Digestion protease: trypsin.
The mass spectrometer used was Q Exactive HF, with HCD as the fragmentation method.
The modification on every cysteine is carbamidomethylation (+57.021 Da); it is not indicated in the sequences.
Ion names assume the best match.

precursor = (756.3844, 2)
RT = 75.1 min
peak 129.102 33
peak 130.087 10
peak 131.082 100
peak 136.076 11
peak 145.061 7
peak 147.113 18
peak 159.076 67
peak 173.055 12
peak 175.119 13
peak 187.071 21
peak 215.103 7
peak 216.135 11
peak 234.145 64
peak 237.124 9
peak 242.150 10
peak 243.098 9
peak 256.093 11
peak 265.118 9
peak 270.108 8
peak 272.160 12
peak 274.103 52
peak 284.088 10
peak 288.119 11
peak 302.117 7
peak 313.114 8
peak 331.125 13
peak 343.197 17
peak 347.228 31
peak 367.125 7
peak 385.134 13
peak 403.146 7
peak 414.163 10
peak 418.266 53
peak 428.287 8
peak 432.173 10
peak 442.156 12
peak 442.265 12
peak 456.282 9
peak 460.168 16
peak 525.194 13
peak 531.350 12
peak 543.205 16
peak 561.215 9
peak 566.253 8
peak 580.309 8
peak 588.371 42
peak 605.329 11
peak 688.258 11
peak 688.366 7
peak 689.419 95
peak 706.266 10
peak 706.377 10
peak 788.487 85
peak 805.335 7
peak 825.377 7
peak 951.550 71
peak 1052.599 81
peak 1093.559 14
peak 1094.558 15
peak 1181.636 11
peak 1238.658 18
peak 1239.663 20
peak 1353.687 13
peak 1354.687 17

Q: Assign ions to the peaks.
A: 147.113 y1 +K | 234.145 y2 +S | 347.228 y3 +I | 418.266 y4 +A | 531.350 y5 +L | 588.371 y6 +G | 689.419 y7 +T | 788.487 y8 +V | 951.550 y9 +Y | 1052.599 y10 +T | 1181.636 y11 +E | 1238.658 y12 +G | 1353.687 y13 +D | 159.076 b2 +SA | 274.103 b3 +D | 331.125 b4 +G | 460.168 b5 +E | 561.215 b6 +T | 129.102 y1-H2O | 130.087 y1-NH3 | 216.135 y2-H2O | 256.093 b3-H2O | 313.114 b4-H2O | 442.156 b5-H2O | 543.205 b6-H2O | 706.266 b7-H2O | 805.335 b8-H2O | 131.082 a2 | 432.173 a5 | 145.061 DG-CO internal | 173.055 DG internal | 187.071 AD internal | 237.124 TY-CO internal | 242.150 GLA internal | 265.118 TY internal | 270.108 GET-H2O internal | 272.160 TGL internal | 288.119 GET internal | 343.197 TGLA internal | 403.146 DGET internal | 136.076 imm Y | 1239.663 y12 M+1 | 1354.687 y13 M+1

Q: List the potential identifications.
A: SADGETYVTGLAISK, 0.99

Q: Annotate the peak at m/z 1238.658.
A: It is y12 at m/z 1238.658: the last 12 residues (GETYVTGLAISK), charge 1+.

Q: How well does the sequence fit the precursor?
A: The deviation from the calculated m/z of 756.3830 is +1.8 ppm.

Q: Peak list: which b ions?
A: b2, b3, b4, b5 and b6.